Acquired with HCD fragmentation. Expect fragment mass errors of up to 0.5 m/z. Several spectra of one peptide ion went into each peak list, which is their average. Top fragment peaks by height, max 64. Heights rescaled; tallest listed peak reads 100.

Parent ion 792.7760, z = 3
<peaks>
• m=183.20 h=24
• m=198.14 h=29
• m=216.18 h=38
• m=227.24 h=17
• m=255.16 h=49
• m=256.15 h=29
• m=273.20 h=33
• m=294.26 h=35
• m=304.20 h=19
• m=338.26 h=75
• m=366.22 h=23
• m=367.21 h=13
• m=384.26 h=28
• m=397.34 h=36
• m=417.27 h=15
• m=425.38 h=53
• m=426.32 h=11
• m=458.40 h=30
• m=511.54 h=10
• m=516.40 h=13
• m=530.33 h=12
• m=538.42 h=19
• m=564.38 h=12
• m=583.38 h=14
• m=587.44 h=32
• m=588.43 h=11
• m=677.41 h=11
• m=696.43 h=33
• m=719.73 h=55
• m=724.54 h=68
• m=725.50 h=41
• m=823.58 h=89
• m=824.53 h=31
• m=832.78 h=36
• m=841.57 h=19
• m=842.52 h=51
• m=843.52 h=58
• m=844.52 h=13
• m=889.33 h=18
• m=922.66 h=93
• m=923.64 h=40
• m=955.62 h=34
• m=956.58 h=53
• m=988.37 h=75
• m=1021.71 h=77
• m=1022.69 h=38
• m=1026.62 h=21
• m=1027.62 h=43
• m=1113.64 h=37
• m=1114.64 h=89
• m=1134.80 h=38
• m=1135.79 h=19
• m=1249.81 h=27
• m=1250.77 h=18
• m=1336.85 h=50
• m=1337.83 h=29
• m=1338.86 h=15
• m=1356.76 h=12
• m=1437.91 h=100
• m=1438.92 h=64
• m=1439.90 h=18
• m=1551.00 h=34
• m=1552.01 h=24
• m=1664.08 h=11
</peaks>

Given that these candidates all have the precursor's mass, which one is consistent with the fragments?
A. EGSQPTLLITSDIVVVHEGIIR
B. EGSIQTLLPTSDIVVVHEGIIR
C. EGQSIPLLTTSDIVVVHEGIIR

Answer: A
A count of matched b and y ions gives 18 for A, 16 for B and 15 for C.

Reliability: high
Annotation:
ion	m/z
y5(2+)	294.26
b4-18	384.26
y4	458.40
y9(2+)	511.54
b11(2+)	564.38
b6-17	583.38
y5	587.44
y5 iso1	588.43
b7-17	696.43
y13(2+)	719.73
y6	724.54
y6 iso1	725.50
y7	823.58
y7 iso1	824.53
y15(2+)	832.78
y16(2+)	889.33
y8	922.66
y8 iso1	923.64
y18(2+)	988.37
y9	1021.71
y9 iso1	1022.69
y10	1134.80
y10 iso1	1135.79
y11	1249.81
y11 iso1	1250.77
y12	1336.85
y13	1437.91
y13 iso1	1438.92
y14	1551.00
y14 iso1	1552.01
y15	1664.08